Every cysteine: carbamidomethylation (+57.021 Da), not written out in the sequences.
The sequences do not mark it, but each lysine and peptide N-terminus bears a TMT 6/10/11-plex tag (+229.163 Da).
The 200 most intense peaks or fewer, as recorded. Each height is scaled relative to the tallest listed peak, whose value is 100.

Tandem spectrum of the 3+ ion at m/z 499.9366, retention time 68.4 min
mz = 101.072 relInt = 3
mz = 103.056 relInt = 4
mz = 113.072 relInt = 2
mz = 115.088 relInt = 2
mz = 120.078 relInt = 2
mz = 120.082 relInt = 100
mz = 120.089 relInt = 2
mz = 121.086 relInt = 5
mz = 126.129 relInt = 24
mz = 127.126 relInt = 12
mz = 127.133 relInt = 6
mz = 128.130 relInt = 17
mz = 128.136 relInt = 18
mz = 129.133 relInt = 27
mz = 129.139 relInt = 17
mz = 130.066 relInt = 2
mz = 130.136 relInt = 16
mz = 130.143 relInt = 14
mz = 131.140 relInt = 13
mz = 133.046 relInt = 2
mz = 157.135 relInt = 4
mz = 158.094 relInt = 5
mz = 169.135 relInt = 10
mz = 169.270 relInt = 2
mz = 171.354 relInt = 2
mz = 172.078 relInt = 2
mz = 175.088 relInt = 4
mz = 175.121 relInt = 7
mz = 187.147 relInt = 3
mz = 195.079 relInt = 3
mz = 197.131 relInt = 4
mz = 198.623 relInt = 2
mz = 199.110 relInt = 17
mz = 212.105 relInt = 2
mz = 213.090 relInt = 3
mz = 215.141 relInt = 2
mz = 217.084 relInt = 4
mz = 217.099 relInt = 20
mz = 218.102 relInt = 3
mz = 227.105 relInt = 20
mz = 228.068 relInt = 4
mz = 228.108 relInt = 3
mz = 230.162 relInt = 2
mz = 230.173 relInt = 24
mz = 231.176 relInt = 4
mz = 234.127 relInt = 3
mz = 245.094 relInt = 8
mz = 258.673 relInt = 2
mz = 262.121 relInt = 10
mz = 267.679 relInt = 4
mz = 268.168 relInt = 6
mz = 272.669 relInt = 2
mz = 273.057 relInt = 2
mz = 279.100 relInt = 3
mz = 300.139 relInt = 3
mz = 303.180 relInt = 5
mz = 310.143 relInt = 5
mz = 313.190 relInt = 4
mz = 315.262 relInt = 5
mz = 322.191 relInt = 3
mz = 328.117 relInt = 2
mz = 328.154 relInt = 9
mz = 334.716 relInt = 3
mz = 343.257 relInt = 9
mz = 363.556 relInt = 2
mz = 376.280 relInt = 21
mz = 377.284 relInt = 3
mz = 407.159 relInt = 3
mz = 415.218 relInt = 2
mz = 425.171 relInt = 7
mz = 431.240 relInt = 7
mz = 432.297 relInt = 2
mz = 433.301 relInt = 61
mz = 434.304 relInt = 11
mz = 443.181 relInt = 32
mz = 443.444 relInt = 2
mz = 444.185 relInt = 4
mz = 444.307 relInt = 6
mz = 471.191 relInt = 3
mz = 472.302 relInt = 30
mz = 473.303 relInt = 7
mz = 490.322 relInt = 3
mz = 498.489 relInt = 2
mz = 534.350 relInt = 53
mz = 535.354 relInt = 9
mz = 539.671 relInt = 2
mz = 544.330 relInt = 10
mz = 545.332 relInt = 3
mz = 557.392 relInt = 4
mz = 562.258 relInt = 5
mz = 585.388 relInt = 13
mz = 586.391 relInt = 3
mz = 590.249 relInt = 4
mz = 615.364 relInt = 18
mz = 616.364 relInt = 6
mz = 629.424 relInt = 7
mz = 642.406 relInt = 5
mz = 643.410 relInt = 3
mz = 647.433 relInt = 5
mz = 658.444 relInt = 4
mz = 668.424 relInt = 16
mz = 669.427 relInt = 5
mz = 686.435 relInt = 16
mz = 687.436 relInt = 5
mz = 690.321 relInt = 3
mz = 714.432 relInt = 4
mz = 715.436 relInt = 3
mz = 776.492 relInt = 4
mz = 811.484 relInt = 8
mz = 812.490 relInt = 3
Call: LFDDDETGK - 90%
Formula: C60[13C]8H106N12[15N]2O23
Monoisotopic mass: 1496.7764 Da
Mass error: +7.7 ppm
Intensity explained: 49%
Bonds covered: 4 of 8
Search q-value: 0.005
Observed mass: 1496.788 Da
Residues the ladder does not order: F2-E6
Peak labels: 120.082 (Imm-F); 433.301 (y2); 534.350 (y3); 129.133 (tag reporter); 230.173 (whole tag); 126.129 (tag reporter); 376.280 (y1); 128.136 (tag reporter); 128.130 (tag reporter); 129.139 (tag reporter); 130.136 (tag reporter); 130.143 (tag reporter); 131.140 (tag reporter); 127.126 (tag reporter); 434.304 (y2 isotope); 535.354 (y3 isotope); 343.257 (b1); 127.133 (tag reporter); 315.262 (a1); 121.086 (Imm-F isotope); 231.176 (whole tag isotope); 267.679 (y3++); 377.284 (y1 isotope); 258.673 (y3-H2O++)

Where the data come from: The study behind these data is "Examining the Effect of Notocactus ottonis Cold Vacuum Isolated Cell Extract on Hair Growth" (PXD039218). Skin proteins extracted, FASP trypsin digestion, TMT 10-plex labelling, basic pH reversed-phase stage-tip fractionation into 12 fractions, LC-MS/MS on Q Exactive. Recorded for this sample: organism: Mus musculus; material: skin; treatment: vehicle (propylene glycol, ethanol, water); time: 1 week; fraction: 4. Protein digestion was performed with trypsin. Precursors were fragmented using HCD; instrument: Q Exactive.